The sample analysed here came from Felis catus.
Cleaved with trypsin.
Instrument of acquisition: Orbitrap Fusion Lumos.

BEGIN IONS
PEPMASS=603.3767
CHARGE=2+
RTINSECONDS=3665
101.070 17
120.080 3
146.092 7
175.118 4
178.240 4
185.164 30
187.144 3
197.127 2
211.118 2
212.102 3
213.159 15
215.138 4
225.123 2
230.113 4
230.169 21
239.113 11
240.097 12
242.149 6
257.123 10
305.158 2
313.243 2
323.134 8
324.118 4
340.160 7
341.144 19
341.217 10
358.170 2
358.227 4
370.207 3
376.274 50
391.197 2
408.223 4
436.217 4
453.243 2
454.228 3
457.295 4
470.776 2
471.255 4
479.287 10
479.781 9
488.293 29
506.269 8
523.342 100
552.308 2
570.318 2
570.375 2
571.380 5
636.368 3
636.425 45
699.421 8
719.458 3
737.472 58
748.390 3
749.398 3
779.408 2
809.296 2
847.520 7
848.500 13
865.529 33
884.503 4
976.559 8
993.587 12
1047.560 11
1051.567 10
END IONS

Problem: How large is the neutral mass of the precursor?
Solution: Result 1204.739 Da; calc: (m/z − 1.00728) × 2.

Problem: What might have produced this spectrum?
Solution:
1. VIQQTLFK[TMT6plex] (prob. 99%)

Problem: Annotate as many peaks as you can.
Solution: 523.342 (y2), 737.472 (y4), 376.274 (y1), 636.425 (y3), 865.529 (y5), 185.164 (a2), 488.293 (y6-H2O++), 230.169 (whole tag), 101.070 (imm Q), 213.159 (b2), 848.500 (y5-NH3), 993.587 (y6), 341.217 (b3), 257.123 (int. QQ), 976.559 (y6-NH3), 847.520 (y5-H2O), 340.160 (int. QQT-H2O), 242.149 (int. IQ), 215.138 (int. TL), 471.255 (int. IQQT), 230.113 (int. QT), 120.080 (imm F), 719.458 (y4-H2O), 212.102 (int. QT-H2O), 187.144 (int. TL-CO), 370.207 (int. IQQ), 358.170 (int. QQT), 197.127 (int. TL-H2O), 552.308 (b5-H2O), 570.318 (b5)

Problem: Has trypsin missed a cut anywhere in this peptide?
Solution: Zero missed sites.